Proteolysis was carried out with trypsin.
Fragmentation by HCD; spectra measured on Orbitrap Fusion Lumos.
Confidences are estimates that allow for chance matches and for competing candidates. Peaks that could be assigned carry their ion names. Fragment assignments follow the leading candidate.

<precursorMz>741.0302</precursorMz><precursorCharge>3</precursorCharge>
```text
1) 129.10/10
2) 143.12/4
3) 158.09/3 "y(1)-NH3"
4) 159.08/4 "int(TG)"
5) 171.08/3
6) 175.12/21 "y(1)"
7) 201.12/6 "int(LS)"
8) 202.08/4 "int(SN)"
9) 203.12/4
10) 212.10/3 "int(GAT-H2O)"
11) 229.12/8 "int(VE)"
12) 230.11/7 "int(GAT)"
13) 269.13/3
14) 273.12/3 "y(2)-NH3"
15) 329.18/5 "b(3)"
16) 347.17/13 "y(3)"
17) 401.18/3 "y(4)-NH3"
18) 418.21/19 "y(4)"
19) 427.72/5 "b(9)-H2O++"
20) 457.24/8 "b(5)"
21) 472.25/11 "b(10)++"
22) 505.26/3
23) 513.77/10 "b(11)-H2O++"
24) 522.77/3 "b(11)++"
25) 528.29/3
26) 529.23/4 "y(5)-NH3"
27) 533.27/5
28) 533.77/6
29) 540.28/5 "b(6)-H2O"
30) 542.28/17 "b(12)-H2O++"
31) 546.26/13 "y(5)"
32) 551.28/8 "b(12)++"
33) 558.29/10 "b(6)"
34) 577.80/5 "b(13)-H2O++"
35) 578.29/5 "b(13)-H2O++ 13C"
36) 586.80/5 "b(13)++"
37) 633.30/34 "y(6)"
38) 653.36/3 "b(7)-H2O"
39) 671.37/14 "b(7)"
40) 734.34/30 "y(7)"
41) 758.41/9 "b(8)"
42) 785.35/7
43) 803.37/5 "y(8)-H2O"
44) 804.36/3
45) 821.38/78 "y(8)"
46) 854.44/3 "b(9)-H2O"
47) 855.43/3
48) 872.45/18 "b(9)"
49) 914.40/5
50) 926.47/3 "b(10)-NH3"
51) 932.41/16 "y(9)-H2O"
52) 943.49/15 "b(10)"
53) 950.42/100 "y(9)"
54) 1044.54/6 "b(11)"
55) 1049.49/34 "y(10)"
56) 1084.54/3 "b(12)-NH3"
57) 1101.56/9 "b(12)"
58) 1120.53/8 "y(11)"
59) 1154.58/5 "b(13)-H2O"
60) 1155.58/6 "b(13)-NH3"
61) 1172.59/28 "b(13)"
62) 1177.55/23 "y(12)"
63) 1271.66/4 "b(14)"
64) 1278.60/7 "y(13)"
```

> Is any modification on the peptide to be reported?
No modifications to list.

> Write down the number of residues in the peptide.
The peptide is 23 residues long.

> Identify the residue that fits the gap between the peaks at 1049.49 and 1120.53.
The residue mass of alanine (A) is 71.04, which matches the gap of 71.04.

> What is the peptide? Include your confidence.
KAEGATLSNATGAVESTSQAGDR, 99%

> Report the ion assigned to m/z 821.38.
You are looking at y(8) at m/z 821.38, which corresponds to the last 8 residues (STSQAGDR), charge 1+.

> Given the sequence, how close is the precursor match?
The mass error is +3.1 ppm, as the calculated m/z is 741.0279.